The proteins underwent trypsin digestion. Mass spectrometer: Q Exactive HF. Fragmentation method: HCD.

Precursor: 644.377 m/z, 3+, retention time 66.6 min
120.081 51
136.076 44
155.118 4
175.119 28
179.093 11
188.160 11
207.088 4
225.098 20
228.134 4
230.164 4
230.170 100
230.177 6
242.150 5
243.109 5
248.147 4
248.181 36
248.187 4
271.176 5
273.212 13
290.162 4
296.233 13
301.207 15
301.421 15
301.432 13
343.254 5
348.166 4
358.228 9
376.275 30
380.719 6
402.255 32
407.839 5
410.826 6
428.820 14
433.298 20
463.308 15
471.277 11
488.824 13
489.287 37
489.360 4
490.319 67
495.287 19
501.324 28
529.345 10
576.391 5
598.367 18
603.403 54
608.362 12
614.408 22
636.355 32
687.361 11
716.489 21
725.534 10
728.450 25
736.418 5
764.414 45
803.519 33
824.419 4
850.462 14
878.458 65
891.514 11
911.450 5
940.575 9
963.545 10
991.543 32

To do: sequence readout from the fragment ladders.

Charge 3+ and m/z 644.377 put the neutral mass of the precursor at 1930.109 Da.

y series, read from the C-terminus, starting from water plus a proton (19.018):
y1 376.275: +357.257 = K(+229.16)
y2 433.298: +57.023 = G
y3 490.319: +57.021 = G
y4 603.403: +113.084 = L/I
y5 716.489: +113.086 = L/I
y6 803.519: +87.030 = S
y7 940.575: +137.056 = H
From the final y ion to the whole peptide (MH+): 990.54 = unidentified residues

b ladder, starting at 1.007 for a proton, read from the N-terminus:
b1 301.207: +300.200 = A with the terminal +229.16
b2 402.255: +101.048 = T
b3 489.287: +87.032 = S
b4 636.355: +147.068 = F
b5 764.414: +128.059 = Q
b6 878.458: +114.044 = N
b7 991.543: +113.085 = L/I

The peptide matched here is [TMT6plex]-ATSFQNLHSLLGGK[TMT6plex]; its mass is calculated as 1930.104 Da. The mass differences alone cannot distinguish L from I.

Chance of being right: 99%
Annotated peaks: {"376.275": "y1", "433.298": "y2", "490.319": "y3", "603.403": "y4", "716.489": "y5", "803.519": "y6", "940.575": "y7", "301.207": "b1", "402.255": "b2", "489.287": "b3", "636.355": "b4", "764.414": "b5", "878.458": "b6", "991.543": "b7", "471.277": "b3-H2O", "273.212": "a1", "608.362": "a4", "736.418": "a5", "850.462": "a6", "963.545": "a7", "207.088": "internal HS-H2O", "225.098": "internal HS", "228.134": "internal NL", "243.109": "internal QN", "120.081": "immonium F", "230.170": "cleaved tag"}